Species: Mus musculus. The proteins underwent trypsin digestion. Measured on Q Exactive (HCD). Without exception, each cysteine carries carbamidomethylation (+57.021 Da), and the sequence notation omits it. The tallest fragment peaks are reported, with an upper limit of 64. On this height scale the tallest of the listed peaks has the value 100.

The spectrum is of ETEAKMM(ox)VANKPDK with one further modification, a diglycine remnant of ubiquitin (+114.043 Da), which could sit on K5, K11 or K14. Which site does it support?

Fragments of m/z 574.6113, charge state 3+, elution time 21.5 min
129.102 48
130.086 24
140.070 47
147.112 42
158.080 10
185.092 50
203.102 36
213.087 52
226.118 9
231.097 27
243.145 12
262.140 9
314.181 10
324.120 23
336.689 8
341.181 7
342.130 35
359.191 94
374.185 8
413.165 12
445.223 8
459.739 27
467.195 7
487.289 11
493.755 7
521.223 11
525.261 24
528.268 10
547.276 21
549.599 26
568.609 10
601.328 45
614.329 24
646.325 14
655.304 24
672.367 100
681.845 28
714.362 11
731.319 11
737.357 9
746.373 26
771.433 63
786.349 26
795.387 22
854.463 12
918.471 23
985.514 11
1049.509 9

K5 fits y8^2 at 459.739, y6 at 672.367 and y7 at 771.433; the alternative, K11, fails to. Ion evidence (y3 at 359.191, y6 at 672.367 and y7 at 771.433) fits K5, not K14. The modification is placed on K5, which gives ETEAK(gg)MM(ox)VANKPDK.

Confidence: 99%
Fragment matches:
672.367: y6
359.191: y3
771.433: y7
213.087: b2-H2O
129.102: y1-H2O
601.328: y5
147.112: y1
203.102: a2
342.130: b3-H2O
681.845: y11^2
231.097: b2
459.739: y8^2
786.349: b6-H2O
746.373: y12^2
525.261: y9^2
614.329: y10-CH4SO^2
655.304: b5-H2O
130.086: y1-NH3
918.471: y8
646.325: y10^2
243.145: NK internal
413.165: b4-H2O
521.223: K(gg)MM(ox) internal
985.514: y9-CH4SO
487.289: y4
568.609: precursor-H2O^3
314.181: AK(gg) internal
737.357: y12-H2O^2
262.140: y2
1049.509: y9
336.689: y6^2
374.185: K(gg)M internal
445.223: AK(gg)M internal
467.195: b7-H2O^2
341.181: y3-H2O